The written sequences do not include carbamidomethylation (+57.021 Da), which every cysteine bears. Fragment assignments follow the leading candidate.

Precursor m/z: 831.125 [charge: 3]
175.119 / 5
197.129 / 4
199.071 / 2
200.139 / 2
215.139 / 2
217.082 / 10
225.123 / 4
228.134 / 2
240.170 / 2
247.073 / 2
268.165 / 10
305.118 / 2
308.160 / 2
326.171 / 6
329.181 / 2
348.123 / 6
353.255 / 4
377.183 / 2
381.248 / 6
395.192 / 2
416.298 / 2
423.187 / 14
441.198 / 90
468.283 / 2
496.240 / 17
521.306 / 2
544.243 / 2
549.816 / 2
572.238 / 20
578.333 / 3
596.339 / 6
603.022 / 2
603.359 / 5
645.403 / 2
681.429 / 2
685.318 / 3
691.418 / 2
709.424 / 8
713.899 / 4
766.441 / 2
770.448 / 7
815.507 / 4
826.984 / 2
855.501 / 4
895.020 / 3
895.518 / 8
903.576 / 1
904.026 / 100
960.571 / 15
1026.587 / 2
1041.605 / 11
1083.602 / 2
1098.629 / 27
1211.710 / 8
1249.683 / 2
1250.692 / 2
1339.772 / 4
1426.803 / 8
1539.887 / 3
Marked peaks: y1+ (175.119) | y3+ (416.298) | y5+ (645.403) | y7+ (815.507) | y9+ (1041.605) | y9++ (521.306) | y10+ (1098.629) | y10++ (549.816) | y11+ (1211.710) | y12+ (1339.772) | y13+ (1426.803) | y13++ (713.899) | y14+ (1539.887) | y14++ (770.448) | y15++ (826.984) | y16++ (855.501) | y17++ (904.026) | y18++ (960.571) | y20++ (1083.602) | b2+ (225.123) | b3+ (326.171) | b4+ (441.198) | b5+ (572.238) | b6+ (685.318) | y3-NH3++ (200.139) | y17-H2O++ (895.020) | y17-NH3++ (895.518) | b3-H2O+ (308.160) | b4-H2O+ (423.187) | a2+ (197.129) | a5+ (544.243) | internal TD-H2O (199.071) | internal IT (215.139) | internal TD (217.082) | internal DM (247.073) | internal LPG (268.165) | internal LSQ (329.181) | internal TDM (348.123) | internal LPGI (381.248) | internal PGILS (468.283) | internal PGILSQ (596.339)
Candidates:
1. [Gln->pyro-Glu]-QITDMLPGILSQLGPEGITQLKR (0.99)
PTMs: cyclisation to pyroglutamate on the N-terminus; Chemical formula: C110H187N29O34S; Monoisotopic mass: 2490.3516 Da; Matched intensity: 87%; Backbone bonds with an ion: 17 of 22; Source protein: Transcription factor BTF3 (PSYICH_LOCUS15410, A0A9P0GMB0); Location: 93-115; Taxon: Psylliodes chrysocephalus; Precursor neutral mass: 2490.353 Da; Order taken from the database: Q1-I2, P15-E16, G17-I18, T19-Q20, L21-K22

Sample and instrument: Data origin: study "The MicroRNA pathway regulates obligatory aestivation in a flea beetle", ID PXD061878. Species of origin: Psylliodes chrysocephalus. Sample conditions: material: whole body, adult females (pool of 4). Cleavage enzyme: trypsin. The instrument was Q Exactive, and the fragmentation method was HCD.